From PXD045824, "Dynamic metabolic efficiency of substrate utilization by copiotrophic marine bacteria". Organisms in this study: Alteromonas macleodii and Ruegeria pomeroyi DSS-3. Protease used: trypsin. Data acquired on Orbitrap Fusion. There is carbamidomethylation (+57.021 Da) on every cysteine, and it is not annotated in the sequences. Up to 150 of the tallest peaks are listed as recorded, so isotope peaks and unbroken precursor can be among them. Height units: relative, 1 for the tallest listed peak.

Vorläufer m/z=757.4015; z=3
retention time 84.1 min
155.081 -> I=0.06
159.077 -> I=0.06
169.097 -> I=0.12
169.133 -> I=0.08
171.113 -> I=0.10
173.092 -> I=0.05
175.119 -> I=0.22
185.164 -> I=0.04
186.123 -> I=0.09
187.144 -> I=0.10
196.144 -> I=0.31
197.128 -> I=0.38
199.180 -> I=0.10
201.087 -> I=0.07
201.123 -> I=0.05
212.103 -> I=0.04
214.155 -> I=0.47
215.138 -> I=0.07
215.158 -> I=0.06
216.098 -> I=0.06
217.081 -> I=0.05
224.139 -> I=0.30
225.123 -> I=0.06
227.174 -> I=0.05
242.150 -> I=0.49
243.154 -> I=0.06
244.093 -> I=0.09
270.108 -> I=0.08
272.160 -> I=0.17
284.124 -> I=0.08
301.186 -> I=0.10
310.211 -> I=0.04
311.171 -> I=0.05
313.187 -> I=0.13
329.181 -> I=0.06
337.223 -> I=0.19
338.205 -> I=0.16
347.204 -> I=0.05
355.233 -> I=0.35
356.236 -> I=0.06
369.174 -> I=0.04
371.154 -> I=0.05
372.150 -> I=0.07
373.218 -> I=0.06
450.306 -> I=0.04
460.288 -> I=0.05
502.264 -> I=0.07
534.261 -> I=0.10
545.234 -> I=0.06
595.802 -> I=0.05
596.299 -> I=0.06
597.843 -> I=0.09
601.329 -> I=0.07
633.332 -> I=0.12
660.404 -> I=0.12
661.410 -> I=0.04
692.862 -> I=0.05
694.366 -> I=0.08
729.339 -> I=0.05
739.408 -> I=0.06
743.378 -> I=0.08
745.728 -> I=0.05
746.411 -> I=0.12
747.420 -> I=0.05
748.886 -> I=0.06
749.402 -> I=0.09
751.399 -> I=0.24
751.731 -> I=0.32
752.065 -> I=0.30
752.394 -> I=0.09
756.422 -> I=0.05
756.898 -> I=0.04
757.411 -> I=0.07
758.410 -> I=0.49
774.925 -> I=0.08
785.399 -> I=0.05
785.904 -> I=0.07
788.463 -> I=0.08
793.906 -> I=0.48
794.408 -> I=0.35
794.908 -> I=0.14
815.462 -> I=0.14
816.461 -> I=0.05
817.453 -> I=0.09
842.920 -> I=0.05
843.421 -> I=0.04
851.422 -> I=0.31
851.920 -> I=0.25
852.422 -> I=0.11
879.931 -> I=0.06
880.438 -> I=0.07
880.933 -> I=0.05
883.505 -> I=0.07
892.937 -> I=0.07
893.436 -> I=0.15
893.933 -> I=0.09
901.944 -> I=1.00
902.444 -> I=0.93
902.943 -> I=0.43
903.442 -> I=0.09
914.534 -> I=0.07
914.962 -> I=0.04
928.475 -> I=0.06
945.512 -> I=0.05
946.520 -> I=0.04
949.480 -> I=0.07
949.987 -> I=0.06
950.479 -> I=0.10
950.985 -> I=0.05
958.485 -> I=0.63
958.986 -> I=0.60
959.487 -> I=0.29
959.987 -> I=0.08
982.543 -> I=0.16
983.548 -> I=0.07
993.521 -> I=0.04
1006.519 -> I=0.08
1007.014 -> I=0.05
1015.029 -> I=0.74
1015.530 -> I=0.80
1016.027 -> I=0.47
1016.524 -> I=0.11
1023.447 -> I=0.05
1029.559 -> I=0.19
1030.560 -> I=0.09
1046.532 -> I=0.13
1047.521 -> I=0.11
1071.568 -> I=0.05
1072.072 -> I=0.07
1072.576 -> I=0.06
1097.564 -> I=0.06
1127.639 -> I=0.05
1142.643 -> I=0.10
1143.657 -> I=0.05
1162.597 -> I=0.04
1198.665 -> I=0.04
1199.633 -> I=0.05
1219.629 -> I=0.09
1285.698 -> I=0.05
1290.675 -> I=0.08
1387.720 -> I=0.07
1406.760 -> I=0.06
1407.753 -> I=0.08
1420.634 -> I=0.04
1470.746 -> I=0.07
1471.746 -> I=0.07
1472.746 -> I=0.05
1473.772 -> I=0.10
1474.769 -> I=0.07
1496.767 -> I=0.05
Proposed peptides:
1. QLLITDTTMRDGHQSLLATR - 0.99
PTMs: none
Precursor error: -1.0 ppm
Matched intensity: 68%
Bond coverage: 15 of 19
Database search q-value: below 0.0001
Protein: Pyruvate carboxylase (pyc, Q5LU87)
Location: 532-551
Organism: Ruegeria pomeroyi
Precursor neutral mass: 2269.183 Da
Residues whose order the peaks leave open: M9-R10, G12-H13, S15-L16, A18-T19
Fragment matches:
- y(16)++, 901.944
- y(16)++ 13C, 902.444
- y(18)++ 13C, 1015.530
- y(18)++, 1015.029
- y(17)++, 958.485
- y(17)++ 13C, 958.986
- b(2), 242.150
- y(14)++, 793.906
- a(2), 214.155
- y(18)++ 13C2, 1016.027
- y(16)++ 13C2, 902.943
- internal IT-H2O, 197.128
- b(3), 355.233
- y(14)++ 13C, 794.408
- p-H2O+++ 13C, 751.731
- y(15)++, 851.422
- p-H2O+++ 13C2, 752.065
- b(2)-H2O, 224.139
- y(17)++ 13C2, 959.487
- y(15)++ 13C, 851.920
- p-H2O+++, 751.399
- y(1), 175.119
- b(3)-H2O, 337.223
- y(9), 982.543
- b(3)-NH3, 338.205
- y(16)-NH3++, 893.436
- y(14)++ 13C2, 794.908
- y(6), 660.404
- y(18)++ 13C3, 1016.524
- y(15)++ 13C2, 852.422
- internal IT-CO, 187.144
- internal LL-CO, 199.180
- p-H2O+++ 13C3, 752.394
- y(16)++ 13C3, 903.442
- y(16)-NH3++ 13C, 893.933
- y(17)++ 13C3, 959.987
- y(13)++, 743.378
- y(7), 788.463
- y(18)-NH3++, 1006.519
- y(16)-H2O++, 892.937
- y(14)-NH3++ 13C, 785.904
- y(9) 13C, 983.548
- internal IT, 215.138
- y(19)++ 13C, 1072.072
- y(17)-H2O++, 949.480
- y(17)-H2O++ 13C, 949.987
- y(19)++ 13C2, 1072.576
- b(2) 13C, 243.154
- y(10), 1097.564
- b(2)-NH3, 225.123
- internal QSL, 329.181
- internal AT-H2O, 155.081
- b(3) 13C, 356.236
- a(2) 13C, 215.158
- internal QS, 216.098
- internal TD, 217.081
- y(19)++, 1071.568
- y(18)-NH3++ 13C, 1007.014
- y(3), 347.204
- y(14)-NH3++, 785.399
- internal LL, 227.174
- internal QSL-H2O, 311.171
- internal SL, 201.123
- y(4), 460.288
- internal AT, 173.092
- y(12)++, 692.862
- y(6) 13C, 661.410
- b(4)-H2O, 450.306
Probable second peptide in the scan: AAVAVEAGKPLEVM[Oxidation]EVNLEGPK (3+, m/z 756.40): y(3) 301.186, b(4) 313.187, y(7) 756.422, y(13) 1470.746